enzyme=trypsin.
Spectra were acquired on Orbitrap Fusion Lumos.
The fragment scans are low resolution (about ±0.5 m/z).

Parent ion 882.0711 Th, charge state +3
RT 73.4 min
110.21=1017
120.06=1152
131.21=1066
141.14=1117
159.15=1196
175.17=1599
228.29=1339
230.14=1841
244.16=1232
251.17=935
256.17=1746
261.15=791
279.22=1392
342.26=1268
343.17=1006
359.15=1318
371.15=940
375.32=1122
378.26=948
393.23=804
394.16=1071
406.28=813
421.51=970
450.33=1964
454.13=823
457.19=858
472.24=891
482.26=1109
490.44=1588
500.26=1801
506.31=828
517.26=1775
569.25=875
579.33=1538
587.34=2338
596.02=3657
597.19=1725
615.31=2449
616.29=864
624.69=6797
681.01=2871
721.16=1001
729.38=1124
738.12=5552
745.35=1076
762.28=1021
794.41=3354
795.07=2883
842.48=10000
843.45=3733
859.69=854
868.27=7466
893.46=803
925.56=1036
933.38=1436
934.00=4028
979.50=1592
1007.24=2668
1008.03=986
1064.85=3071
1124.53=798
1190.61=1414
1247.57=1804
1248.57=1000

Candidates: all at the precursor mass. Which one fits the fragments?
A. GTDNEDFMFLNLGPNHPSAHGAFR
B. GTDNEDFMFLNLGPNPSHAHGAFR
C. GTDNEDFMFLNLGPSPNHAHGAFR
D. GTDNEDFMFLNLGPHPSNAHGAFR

GTDNEDFMFLNLGPNHPSAHGAFR, option A. b and y ions that find a matching peak: 22 for A, 20 for B, 18 for C and 19 for D.

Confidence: 0.99
Peak assignments: 110.21: Imm-H, 120.06: Imm-F, 131.21: a2, 141.14: b2-H2O, 159.15: b2, 175.17: y1, 256.17: b3-H2O, 371.15: b4-NH3, 393.23: y3, 450.33: y4, 490.44: y9++, 500.26: b5-NH3, 517.26: b5, 579.33: y16+++, 587.34: y5, 596.02: y11++, 615.31: y12-H2O++ or b6-NH3, 624.69: y12++, 681.01: y13++, 738.12: y14++, 745.35: y7, 762.28: b7-NH3, 794.41: y15++, 842.48: y8, 843.45: y8 M+1, 868.27: y16++, 933.38: y17++, 979.50: y9, 1007.24: y18++, 1064.85: y19++, 1190.61: y11, 1247.57: y12, 1248.57: y12 M+1